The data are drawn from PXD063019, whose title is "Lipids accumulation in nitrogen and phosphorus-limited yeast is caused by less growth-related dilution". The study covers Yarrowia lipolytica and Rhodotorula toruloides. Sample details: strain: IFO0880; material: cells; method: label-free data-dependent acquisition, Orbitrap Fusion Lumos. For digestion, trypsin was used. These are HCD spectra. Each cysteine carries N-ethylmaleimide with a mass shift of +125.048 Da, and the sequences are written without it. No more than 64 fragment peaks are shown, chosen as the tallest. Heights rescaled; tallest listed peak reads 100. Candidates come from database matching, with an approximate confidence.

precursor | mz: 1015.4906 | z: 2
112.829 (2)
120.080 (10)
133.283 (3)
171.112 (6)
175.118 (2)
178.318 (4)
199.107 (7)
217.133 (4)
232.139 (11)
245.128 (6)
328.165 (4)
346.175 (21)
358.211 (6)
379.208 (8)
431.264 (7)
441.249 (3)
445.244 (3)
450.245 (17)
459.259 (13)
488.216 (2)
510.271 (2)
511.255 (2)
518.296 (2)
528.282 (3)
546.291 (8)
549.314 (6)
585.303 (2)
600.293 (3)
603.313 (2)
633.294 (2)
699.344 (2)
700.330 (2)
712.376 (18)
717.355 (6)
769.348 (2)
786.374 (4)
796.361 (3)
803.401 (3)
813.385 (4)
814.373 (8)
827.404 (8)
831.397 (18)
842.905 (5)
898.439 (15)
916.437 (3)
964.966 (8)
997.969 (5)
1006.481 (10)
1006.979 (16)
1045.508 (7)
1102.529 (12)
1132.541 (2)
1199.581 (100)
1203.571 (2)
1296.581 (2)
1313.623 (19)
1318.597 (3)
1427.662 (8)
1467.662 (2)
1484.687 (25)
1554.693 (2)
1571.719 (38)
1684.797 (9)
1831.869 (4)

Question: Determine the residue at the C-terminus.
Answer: Arginine (R)

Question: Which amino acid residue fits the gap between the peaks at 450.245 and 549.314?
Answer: The two peaks differ by 99.069; this matches valine (V), residue mass 99.068.

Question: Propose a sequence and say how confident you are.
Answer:
  TPFLSGNNPGFADYVAFGR, 99%

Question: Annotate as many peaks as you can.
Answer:
m/z 120.080: imm(F)
m/z 171.112: a2
m/z 175.118: y1
m/z 199.107: b2
m/z 217.133: internal PF-CO
m/z 232.139: y2
m/z 245.128: internal PF
m/z 328.165: b3-H2O
m/z 346.175: b3
m/z 358.211: internal PFL
m/z 379.208: y3
m/z 431.264: a4
m/z 441.249: b4-H2O
m/z 445.244: internal PFLS
m/z 450.245: y4
m/z 459.259: b4
m/z 488.216: internal PGFAD
m/z 518.296: a5
m/z 528.282: b5-H2O
m/z 546.291: b5
m/z 549.314: y5
m/z 585.303: b6-H2O
m/z 600.293: y11^2+
m/z 603.313: b6
m/z 699.344: b7-H2O
m/z 700.330: b7-NH3
m/z 712.376: y6
m/z 717.355: b7
m/z 803.401: a8
m/z 813.385: b8-H2O
m/z 814.373: b8-NH3
m/z 827.404: y7
m/z 831.397: b8
m/z 842.905: y16^2+
m/z 898.439: y8
m/z 916.437: y17^2+
m/z 964.966: y18^2+
m/z 1006.481: parent-H2O^2+
m/z 1006.979: parent-NH3^2+
m/z 1045.508: y9
m/z 1102.529: y10
m/z 1132.541: b11
m/z 1199.581: y11
m/z 1203.571: b12
m/z 1313.623: y12
m/z 1318.597: b13
m/z 1427.662: y13
m/z 1467.662: y14-NH3
m/z 1484.687: y14
m/z 1554.693: y15-NH3
m/z 1571.719: y15
m/z 1684.797: y16
m/z 1831.869: y17